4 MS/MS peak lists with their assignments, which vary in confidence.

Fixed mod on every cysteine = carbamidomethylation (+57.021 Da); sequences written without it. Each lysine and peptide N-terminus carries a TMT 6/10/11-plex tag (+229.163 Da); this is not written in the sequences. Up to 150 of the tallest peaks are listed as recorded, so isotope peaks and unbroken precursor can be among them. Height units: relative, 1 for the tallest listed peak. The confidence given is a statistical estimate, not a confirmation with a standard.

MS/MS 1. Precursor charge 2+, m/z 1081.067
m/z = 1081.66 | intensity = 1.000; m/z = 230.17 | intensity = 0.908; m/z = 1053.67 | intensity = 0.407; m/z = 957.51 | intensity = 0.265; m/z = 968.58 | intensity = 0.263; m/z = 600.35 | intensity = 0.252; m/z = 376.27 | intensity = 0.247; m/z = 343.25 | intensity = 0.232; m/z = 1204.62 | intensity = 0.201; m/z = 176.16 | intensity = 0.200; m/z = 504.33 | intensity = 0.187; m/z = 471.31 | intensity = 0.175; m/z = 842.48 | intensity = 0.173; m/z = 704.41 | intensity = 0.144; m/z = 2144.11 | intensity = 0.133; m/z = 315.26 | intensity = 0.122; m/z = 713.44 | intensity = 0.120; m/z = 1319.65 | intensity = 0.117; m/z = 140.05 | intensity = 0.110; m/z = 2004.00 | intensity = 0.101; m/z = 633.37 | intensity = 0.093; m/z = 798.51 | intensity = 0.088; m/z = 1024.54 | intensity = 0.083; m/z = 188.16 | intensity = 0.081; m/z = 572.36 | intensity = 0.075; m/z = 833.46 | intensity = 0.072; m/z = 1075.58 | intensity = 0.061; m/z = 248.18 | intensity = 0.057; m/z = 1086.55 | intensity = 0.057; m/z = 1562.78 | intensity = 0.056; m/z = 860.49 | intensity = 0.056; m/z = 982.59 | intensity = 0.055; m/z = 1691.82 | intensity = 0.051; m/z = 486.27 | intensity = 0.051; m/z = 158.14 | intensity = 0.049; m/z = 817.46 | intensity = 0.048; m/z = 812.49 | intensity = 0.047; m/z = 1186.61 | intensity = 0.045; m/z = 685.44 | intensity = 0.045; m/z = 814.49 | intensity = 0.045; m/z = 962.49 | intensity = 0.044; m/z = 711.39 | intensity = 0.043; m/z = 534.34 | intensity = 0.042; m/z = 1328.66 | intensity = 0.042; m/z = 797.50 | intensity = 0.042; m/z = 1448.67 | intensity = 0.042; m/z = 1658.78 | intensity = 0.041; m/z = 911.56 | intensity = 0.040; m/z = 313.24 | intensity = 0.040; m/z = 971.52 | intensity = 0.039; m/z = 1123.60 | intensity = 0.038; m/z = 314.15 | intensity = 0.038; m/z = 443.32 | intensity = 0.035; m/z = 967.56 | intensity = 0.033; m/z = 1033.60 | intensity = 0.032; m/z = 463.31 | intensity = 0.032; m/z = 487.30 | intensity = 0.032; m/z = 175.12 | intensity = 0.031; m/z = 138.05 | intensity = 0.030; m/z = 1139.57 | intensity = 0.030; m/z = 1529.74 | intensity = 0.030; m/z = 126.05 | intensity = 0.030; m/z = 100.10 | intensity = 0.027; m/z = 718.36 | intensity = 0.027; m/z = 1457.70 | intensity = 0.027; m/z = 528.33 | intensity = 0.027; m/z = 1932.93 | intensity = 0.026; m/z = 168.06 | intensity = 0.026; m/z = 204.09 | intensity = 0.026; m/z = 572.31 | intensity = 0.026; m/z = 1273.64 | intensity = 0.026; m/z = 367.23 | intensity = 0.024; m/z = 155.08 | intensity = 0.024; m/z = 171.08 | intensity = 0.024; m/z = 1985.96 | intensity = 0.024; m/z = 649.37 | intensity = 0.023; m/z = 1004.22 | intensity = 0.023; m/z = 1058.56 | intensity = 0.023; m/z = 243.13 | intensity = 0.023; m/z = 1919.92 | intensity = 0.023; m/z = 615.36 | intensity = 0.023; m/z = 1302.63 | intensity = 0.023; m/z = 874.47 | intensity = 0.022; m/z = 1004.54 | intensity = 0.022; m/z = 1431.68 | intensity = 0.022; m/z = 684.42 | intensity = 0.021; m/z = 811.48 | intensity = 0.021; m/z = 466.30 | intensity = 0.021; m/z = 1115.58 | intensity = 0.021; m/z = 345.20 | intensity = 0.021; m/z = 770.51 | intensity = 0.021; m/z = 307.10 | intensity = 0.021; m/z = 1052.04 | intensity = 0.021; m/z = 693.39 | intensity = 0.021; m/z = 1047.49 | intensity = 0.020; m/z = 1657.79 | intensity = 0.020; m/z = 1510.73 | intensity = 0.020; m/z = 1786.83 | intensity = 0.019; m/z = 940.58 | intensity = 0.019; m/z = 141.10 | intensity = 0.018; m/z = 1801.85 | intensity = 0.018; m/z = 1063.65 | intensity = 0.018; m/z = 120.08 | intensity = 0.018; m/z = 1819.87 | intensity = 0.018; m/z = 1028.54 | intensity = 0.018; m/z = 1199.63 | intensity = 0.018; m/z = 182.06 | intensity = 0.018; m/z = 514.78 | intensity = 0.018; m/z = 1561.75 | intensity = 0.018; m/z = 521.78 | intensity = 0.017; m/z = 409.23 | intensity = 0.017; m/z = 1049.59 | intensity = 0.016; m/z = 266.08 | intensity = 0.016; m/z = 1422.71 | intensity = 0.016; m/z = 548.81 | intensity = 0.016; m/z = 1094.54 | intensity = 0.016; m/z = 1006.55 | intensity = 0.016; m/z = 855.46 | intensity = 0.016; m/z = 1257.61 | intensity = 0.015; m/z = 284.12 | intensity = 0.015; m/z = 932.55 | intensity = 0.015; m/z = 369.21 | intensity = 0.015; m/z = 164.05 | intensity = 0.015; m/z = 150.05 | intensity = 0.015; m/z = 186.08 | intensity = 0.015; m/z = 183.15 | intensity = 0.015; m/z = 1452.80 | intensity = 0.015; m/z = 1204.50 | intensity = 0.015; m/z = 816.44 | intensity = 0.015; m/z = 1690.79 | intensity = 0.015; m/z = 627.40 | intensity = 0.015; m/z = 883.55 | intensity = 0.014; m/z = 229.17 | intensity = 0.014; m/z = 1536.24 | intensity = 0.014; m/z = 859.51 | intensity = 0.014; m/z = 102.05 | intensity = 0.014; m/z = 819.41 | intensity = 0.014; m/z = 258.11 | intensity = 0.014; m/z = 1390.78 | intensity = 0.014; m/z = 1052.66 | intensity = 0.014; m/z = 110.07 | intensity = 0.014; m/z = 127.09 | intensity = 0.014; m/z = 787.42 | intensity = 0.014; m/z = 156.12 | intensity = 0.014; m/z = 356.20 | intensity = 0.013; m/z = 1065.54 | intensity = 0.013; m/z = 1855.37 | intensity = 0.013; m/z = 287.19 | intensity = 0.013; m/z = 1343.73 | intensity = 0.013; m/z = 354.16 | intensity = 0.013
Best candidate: LQELEN[Deamidated]ELEEAEQK
Estimated probability: 0.99
Mods: deamidation on N6; Share of listed intensity explained: 44%; Bonds covered: 13 of 13; Source protein: Tropomyosin (NEMVEDRAFT_v1g237239, Q6S5G5)
Marked peaks:
102.05 → imm. E
230.17 → intact tag
243.13 → internal EL
258.11 → internal QE
315.26 → a1
343.25 → b1
376.27 → y1
443.32 → a2
471.31 → b2
487.30 → y2-NH3
504.33 → y2
572.36 → a3
600.35 → b3
615.36 → y3-H2O
633.37 → y3
704.41 → y4
713.44 → b4
814.49 → a5
833.46 → y5
842.48 → b5
957.51 → b6
962.49 → y6
1058.56 → y7-NH3
1075.58 → y7
1086.55 → b7
1186.61 → y8-H2O
1199.63 → b8
1204.62 → y8
1302.63 → y9-NH3
1319.65 → y9
1328.66 → b9
1457.70 → b10
1510.73 → b11-H2O
1657.79 → b12
1801.85 → y13-NH3

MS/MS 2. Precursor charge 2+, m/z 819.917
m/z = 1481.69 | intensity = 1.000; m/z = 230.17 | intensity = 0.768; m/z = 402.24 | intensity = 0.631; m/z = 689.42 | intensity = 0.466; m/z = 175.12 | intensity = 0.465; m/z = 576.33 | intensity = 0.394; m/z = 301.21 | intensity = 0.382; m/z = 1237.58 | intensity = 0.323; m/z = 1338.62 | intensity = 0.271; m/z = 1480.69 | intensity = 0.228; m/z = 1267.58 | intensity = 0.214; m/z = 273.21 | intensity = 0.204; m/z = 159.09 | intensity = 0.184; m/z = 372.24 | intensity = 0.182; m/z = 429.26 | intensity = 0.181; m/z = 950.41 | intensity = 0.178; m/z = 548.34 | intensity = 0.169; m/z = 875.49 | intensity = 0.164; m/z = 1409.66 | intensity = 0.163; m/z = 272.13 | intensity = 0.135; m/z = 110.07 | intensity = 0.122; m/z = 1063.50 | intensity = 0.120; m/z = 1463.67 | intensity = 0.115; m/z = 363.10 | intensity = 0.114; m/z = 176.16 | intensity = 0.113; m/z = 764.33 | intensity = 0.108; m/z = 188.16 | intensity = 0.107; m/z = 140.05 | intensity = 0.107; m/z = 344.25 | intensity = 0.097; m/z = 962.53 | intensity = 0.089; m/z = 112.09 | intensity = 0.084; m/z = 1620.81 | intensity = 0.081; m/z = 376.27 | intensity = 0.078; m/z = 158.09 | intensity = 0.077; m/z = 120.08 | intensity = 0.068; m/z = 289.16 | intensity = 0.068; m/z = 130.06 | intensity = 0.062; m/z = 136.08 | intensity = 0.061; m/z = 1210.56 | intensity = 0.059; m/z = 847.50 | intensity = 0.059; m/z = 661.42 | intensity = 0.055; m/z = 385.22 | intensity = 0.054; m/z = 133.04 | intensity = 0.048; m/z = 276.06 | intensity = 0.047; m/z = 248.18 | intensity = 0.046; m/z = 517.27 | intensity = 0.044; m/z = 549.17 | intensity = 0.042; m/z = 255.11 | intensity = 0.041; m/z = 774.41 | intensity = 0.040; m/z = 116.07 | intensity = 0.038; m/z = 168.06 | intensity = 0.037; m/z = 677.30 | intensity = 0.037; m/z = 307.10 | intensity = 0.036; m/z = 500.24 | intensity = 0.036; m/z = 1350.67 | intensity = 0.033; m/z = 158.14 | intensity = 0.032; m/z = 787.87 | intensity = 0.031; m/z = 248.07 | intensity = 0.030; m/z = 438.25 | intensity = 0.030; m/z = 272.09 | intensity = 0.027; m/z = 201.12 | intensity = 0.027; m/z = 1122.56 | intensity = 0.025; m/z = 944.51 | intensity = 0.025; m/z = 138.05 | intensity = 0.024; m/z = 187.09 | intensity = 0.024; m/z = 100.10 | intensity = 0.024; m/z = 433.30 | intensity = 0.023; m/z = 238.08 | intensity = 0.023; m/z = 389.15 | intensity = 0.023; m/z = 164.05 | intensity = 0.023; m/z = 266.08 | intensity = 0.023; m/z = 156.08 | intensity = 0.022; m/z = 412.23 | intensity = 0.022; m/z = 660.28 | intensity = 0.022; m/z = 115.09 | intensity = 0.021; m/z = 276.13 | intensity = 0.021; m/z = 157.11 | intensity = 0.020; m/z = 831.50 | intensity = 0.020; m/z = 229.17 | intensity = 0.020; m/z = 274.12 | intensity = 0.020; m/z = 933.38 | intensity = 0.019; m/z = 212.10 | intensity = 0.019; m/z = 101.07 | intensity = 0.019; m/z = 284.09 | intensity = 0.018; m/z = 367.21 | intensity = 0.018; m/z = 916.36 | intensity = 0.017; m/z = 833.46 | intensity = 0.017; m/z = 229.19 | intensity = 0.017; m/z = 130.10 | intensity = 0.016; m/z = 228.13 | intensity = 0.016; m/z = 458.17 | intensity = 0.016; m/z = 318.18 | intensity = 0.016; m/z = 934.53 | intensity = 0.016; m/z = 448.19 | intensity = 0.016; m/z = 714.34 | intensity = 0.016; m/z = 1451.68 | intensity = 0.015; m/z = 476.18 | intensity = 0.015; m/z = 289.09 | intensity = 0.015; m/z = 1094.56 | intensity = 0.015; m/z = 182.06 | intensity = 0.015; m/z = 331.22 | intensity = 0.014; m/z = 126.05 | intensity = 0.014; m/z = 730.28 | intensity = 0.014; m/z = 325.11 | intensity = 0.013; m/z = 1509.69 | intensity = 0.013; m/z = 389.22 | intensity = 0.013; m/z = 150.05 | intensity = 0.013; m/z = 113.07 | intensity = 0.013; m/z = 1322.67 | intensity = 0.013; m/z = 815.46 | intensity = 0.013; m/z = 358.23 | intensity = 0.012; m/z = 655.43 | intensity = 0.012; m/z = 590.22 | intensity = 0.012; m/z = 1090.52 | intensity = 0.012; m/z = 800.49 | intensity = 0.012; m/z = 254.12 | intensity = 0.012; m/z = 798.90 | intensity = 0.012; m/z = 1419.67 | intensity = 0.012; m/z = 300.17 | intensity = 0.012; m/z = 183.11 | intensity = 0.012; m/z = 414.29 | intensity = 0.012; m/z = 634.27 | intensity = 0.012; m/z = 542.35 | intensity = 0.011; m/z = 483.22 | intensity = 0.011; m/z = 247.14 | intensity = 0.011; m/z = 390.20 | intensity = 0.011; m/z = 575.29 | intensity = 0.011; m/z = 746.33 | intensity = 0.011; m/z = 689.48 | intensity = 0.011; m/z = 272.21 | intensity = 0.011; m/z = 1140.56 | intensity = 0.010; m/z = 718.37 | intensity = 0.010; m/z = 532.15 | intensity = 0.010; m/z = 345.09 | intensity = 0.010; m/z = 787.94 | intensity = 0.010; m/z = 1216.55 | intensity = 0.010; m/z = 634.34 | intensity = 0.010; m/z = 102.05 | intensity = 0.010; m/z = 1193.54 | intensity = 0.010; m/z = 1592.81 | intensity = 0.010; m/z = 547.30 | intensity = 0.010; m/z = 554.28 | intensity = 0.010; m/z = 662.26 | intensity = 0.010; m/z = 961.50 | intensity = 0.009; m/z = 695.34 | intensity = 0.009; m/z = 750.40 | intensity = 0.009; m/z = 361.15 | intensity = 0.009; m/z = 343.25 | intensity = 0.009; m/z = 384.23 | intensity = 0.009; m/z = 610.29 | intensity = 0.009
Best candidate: AAGFLWSCDLNR
Estimated probability: 0.99
Mods: only the fixed ones; Share of listed intensity explained: 66%; Bonds covered: 11 of 11; Source protein: Kazal-like domain-containing protein (NEMVEDRAFT_v1g196727, A7RG72); Peptide ends: one end was not made by the enzyme
Marked peaks:
112.09 → imm. R-NH3
120.08 → imm. F
133.04 → imm. C(cam)
157.11 → y1-H2O
158.09 → y1-NH3
159.09 → imm. W
175.12 → y1
228.13 → internal LN
230.17 → intact tag
248.07 → internal SC
272.13 → y2-NH3
273.21 → a1
274.12 → internal WS
276.06 → internal CD
276.13 → internal AGF
289.16 → y2
300.17 → internal LW
301.21 → b1
318.18 → internal GFL
344.25 → a2
345.09 → internal SCD-H2O
363.10 → internal SCD
372.24 → b2
384.23 → y3-H2O
385.22 → y3-NH3
389.15 → internal CDL
389.22 → internal AGFL
402.24 → y3
429.26 → b3
476.18 → internal SCDL
500.24 → y4-NH3
517.27 → y4
548.34 → a4
549.17 → internal WSCD
576.33 → b4
660.28 → y5-NH3
661.42 → a5
677.30 → y5
689.42 → b5
746.33 → y6-H2O
764.33 → y6
847.50 → a6
875.49 → b6
933.38 → y7-NH3
934.53 → a7
944.51 → b7-H2O
950.41 → y7
962.53 → b7
1063.50 → y8
1094.56 → a8
1122.56 → b8
1193.54 → y9-NH3
1210.56 → y9
1237.58 → b9
1267.58 → y10
1322.67 → a10
1338.62 → y11
1350.67 → b10

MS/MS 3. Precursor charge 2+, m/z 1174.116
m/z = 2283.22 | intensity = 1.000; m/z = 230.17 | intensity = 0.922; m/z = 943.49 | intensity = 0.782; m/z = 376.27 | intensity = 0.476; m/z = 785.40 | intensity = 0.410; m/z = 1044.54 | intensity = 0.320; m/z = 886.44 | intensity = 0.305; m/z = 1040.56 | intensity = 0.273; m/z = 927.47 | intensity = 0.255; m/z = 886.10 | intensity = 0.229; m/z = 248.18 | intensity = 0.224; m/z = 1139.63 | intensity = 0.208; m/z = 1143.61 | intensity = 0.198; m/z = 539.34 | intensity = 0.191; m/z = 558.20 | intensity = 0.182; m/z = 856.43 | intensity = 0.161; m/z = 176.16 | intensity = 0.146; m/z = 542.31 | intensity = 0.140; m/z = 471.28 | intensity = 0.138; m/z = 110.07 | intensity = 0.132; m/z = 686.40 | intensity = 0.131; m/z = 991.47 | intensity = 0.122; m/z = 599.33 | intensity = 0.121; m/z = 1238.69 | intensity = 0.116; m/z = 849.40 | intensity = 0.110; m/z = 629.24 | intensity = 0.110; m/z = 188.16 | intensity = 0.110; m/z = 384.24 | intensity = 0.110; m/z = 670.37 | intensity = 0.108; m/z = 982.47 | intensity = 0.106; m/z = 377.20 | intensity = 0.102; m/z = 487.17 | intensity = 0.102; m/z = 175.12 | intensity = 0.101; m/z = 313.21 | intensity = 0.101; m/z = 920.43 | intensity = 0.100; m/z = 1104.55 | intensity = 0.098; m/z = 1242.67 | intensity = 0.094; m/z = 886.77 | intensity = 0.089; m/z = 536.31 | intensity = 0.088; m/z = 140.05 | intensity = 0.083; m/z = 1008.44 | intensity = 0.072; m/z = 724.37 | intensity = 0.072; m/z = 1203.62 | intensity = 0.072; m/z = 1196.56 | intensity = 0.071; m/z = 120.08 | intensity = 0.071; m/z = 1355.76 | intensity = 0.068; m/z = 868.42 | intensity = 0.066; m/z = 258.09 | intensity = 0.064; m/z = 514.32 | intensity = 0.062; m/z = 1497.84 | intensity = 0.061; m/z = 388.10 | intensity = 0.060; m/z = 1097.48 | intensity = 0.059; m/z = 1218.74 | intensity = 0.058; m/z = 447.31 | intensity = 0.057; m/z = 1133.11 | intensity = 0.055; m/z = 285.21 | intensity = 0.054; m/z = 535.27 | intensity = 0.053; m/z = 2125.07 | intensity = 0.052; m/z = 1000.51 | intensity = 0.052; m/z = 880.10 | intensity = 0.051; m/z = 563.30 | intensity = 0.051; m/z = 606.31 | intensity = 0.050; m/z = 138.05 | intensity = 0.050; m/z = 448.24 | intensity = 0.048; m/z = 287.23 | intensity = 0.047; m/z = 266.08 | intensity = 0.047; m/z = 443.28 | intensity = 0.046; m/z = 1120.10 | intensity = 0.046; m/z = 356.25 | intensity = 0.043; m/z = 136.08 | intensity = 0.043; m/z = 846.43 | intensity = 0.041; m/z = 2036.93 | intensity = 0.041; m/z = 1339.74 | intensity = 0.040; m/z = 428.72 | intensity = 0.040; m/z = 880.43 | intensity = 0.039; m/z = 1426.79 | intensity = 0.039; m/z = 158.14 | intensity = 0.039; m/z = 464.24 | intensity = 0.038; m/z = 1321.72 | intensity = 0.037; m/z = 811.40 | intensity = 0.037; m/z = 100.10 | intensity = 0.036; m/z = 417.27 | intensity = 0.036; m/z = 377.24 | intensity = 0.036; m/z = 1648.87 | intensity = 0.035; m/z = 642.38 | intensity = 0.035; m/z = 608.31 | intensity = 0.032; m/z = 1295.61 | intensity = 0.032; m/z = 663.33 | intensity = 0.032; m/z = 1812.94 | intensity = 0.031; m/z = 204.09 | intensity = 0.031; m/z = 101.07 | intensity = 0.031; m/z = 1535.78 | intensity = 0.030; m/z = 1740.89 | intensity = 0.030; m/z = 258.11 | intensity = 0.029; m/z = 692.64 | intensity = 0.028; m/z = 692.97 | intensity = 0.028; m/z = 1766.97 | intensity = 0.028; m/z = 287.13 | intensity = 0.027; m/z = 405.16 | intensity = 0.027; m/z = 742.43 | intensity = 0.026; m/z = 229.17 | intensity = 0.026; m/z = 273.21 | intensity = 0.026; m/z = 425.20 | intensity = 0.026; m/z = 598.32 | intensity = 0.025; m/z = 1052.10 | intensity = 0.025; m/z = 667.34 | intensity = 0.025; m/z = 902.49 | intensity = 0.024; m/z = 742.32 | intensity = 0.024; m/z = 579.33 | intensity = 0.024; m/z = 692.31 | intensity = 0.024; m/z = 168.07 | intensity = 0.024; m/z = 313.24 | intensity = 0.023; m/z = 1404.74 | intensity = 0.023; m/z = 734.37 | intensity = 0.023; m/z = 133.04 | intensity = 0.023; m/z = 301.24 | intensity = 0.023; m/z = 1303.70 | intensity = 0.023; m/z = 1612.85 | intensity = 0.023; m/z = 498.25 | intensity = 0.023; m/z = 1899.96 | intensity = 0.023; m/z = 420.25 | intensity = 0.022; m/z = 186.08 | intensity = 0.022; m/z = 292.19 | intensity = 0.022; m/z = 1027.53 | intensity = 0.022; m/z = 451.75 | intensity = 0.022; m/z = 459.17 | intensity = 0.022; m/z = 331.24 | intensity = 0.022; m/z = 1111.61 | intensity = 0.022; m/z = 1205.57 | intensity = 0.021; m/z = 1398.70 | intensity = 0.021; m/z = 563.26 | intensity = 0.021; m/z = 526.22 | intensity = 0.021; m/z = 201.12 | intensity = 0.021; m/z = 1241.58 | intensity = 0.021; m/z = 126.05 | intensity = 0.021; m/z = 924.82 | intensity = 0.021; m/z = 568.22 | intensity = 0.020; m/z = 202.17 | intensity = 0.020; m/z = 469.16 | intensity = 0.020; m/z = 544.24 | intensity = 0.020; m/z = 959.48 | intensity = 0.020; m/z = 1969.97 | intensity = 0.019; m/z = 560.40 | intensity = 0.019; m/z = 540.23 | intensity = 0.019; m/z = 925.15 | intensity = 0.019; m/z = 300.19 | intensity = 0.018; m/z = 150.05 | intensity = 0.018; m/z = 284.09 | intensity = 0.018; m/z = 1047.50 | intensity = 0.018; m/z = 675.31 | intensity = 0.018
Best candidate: M[Oxidation]ASAGADAALVVTPCFYK picked at isotope +1
Estimated probability: 0.99
Mods: oxidation on M1; Share of listed intensity explained: 52%; Bonds covered: 17 of 17; Source protein: 4-hydroxy-2-oxoglutarate aldolase, mitochondrial (NEMVEDRAFT_v1g82674, A7RIM3)
Marked peaks:
120.08 → imm. F
133.04 → imm. C(cam)
136.08 → imm. Y
230.17 → intact tag
258.11 → internal ADA
287.13 → internal ASAG
300.19 → internal VVT
376.27 → y1
377.20 → b1
384.24 → b2-CH4SO
405.16 → internal PCF
420.25 → a2
448.24 → b2
471.28 → b3-CH4SO
535.27 → b3
539.34 → y2
542.31 → b4-CH4SO
568.22 → internal PCFY
599.33 → b5-CH4SO
606.31 → b4
663.33 → b5
670.37 → b6-CH4SO
686.40 → y3
734.37 → b6
785.40 → b7-CH4SO
846.43 → y4
849.40 → b7
856.43 → b8-CH4SO
920.43 → b8
927.47 → b9-CH4SO
943.49 → y5
991.47 → b9
1040.56 → b10-CH4SO
1044.54 → y6
1104.55 → b10
1139.63 → b11-CH4SO
1143.61 → y7
1203.62 → b11
1238.69 → b12-CH4SO
1242.67 → y8
1339.74 → b13-CH4SO
1355.76 → y9
1426.79 → y10
1497.84 → y11
1612.85 → y12

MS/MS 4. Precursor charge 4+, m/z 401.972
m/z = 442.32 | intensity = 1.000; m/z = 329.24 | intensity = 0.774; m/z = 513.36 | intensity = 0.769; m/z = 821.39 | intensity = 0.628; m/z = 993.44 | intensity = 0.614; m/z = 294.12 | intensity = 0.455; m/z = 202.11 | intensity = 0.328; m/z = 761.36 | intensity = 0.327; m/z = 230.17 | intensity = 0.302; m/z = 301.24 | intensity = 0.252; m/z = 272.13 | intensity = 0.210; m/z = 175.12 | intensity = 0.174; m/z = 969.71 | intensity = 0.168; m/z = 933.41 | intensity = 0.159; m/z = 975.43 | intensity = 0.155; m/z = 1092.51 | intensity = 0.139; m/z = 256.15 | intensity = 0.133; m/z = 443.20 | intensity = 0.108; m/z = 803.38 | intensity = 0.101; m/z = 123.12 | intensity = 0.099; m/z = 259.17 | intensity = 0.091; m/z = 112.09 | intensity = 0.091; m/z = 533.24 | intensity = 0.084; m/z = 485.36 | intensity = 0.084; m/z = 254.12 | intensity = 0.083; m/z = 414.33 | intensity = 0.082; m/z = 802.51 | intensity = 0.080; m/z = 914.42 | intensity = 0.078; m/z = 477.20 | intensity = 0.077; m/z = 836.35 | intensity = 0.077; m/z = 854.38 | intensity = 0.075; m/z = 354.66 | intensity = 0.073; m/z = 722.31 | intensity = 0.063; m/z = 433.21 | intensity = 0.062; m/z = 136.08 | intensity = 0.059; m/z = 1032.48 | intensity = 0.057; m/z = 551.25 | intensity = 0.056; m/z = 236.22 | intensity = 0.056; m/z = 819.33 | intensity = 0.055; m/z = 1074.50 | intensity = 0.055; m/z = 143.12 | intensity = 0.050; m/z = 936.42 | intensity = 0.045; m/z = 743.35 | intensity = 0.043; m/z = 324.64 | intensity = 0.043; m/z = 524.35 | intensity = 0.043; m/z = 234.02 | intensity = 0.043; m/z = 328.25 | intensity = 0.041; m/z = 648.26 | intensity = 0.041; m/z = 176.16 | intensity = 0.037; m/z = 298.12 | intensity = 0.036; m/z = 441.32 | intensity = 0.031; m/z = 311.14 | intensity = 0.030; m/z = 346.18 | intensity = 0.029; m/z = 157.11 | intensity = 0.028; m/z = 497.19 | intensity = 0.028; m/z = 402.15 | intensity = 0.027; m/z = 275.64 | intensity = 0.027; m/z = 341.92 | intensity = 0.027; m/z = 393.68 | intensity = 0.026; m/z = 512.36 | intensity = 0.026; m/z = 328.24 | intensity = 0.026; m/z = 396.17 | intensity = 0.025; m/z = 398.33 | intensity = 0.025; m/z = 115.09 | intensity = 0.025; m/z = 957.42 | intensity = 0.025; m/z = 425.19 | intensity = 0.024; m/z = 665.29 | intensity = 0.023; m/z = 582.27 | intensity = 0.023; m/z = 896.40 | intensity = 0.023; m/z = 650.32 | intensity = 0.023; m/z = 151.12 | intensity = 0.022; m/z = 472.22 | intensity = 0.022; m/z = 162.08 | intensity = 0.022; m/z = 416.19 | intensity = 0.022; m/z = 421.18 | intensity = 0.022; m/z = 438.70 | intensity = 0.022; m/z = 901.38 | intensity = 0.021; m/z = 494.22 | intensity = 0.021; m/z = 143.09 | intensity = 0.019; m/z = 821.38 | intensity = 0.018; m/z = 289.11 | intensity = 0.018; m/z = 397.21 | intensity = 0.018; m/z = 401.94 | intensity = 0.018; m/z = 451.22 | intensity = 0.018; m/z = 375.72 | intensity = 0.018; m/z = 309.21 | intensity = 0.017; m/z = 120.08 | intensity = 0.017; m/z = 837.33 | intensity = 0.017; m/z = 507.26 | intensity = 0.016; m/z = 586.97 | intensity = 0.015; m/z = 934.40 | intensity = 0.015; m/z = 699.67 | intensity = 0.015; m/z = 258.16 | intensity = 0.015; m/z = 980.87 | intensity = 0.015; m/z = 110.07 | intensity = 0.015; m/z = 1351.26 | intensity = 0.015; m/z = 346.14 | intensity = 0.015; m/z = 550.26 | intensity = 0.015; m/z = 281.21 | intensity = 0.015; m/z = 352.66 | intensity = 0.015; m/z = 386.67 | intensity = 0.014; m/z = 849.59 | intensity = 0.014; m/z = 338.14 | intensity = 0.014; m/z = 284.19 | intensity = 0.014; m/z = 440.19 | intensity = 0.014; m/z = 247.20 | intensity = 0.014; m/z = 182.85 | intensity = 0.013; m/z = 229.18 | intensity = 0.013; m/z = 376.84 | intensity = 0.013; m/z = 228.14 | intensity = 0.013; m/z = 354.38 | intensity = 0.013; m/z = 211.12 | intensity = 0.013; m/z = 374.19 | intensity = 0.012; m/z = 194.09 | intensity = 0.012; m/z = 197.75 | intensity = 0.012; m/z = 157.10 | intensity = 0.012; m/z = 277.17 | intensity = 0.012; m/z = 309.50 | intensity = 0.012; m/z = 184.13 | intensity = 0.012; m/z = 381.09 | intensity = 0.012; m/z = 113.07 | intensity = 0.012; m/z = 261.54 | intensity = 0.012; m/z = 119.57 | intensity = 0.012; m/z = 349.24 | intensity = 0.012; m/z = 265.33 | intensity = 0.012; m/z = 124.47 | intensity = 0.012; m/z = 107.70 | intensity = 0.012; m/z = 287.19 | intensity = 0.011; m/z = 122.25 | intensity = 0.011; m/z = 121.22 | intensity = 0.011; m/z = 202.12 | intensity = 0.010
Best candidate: not identified

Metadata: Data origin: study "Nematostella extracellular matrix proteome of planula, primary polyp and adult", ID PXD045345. The sample was taken from Nematostella vectensis. enzyme=trypsin. For these measurements the instrument was Q Exactive.